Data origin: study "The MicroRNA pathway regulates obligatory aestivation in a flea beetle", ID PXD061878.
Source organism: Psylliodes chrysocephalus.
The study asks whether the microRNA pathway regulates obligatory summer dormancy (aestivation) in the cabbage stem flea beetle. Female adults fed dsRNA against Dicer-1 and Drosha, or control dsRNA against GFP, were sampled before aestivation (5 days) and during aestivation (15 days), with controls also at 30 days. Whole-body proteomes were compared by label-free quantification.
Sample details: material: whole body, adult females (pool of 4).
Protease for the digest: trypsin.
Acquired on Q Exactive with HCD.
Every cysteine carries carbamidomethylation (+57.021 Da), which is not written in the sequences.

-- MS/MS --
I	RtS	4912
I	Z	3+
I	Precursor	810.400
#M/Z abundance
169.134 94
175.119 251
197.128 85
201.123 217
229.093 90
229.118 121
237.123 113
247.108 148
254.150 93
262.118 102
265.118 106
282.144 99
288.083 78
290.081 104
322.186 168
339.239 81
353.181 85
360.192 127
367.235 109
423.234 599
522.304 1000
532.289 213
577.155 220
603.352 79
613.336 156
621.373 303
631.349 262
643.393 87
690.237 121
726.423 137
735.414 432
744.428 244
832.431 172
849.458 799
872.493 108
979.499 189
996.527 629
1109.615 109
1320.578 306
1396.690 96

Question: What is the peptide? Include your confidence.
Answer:
- YTLGPVICEGDDLFNNVVTFR: 0.99

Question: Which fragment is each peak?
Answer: 175.119 y1 +R; 322.186 y2 +F; 423.234 y3 +T; 522.304 y4 +V; 621.373 y5 +V; 735.414 y6 +N; 849.458 y7 +N; 996.527 y8 +F; 1109.615 y9 +L; 1396.690 y12 +GDD; 265.118 b2 +YT; 631.349 b6; 744.428 b7 +I; 1320.578 b12; 832.431 y7-17; 979.499 y8-17; 247.108 b2-18; 360.192 b3-18; 613.336 b6-18; 726.423 b7-18; 237.123 a2; 603.352 a6; 169.134 internal PV-28; 197.128 internal PV; 201.123 internal VT; 229.093 internal NN; 229.118 internal DL; 254.150 internal GPV; 262.118 internal FN; 288.083 internal GDD; 290.081 internal CE; 367.235 internal LGPV

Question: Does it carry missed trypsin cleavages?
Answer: Count: 0.

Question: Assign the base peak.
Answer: Assignment for m/z 522.304: y4, i.e. the last 4 residues (VTFR), charge 1+.

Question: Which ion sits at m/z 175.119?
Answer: The peak at m/z 175.119 is y1: the last residue (R), charge 1+.